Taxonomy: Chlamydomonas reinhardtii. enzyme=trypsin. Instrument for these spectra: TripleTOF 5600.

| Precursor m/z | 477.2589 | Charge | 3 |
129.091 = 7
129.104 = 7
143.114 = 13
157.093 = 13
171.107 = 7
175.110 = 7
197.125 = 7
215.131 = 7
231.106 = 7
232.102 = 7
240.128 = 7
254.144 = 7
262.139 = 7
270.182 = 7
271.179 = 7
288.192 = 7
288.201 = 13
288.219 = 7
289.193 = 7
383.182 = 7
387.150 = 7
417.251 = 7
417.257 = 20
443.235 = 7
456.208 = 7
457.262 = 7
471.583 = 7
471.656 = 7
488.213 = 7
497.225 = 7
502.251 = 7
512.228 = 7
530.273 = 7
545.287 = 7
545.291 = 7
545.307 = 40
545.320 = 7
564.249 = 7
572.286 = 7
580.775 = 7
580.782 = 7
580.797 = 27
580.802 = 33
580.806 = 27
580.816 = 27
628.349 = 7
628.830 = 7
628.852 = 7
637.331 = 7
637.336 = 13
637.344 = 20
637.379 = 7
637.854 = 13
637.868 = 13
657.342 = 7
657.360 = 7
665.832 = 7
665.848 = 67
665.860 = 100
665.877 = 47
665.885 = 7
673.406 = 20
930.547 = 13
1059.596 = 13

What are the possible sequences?
1) VGLTEEQKQEIR	99%

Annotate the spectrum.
{"129.104": "a2", "270.182": "b3", "271.179": "y2-NH3", "288.201": "y2", "387.150": "EEQ internal", "417.251": "y3", "443.235": "b8 2+", "471.583": "precursor-NH3 3+", "530.273": "y8 2+", "545.307": "y4", "572.286": "y9-NH3 2+", "580.797": "y9 2+", "628.830": "y10-NH3 2+", "637.344": "y10 2+", "657.342": "y11-NH3 2+", "665.848": "y11 2+", "673.406": "y5"}

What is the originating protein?
Caltractin (P05434), residues 20 to 31.